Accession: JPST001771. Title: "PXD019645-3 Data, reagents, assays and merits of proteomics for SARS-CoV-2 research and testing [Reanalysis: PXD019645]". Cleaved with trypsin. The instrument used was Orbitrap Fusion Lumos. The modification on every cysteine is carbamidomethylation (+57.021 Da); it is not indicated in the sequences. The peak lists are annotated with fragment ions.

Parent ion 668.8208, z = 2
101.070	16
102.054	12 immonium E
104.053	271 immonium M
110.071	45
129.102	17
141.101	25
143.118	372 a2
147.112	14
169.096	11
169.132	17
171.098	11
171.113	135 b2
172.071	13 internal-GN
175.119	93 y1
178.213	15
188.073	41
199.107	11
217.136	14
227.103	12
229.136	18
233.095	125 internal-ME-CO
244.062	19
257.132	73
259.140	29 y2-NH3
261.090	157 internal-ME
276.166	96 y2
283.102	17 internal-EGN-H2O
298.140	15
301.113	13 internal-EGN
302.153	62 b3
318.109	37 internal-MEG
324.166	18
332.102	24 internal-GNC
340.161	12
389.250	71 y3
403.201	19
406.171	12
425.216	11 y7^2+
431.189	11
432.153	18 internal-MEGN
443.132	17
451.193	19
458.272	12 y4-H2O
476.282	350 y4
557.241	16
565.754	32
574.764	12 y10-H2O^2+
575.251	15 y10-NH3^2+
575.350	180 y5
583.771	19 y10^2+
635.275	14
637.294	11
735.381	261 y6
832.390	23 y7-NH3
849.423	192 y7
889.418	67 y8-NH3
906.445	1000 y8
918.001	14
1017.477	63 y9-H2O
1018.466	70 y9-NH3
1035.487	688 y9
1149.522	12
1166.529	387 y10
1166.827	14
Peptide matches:
- GIMEGNCVSLTR, probability 99%
Mods: only the fixed ones
Precursor error: -0.3 ppm
Cleavages seen: 10 of 11
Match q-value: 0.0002
Order not fixed by the main ion series: G1-I2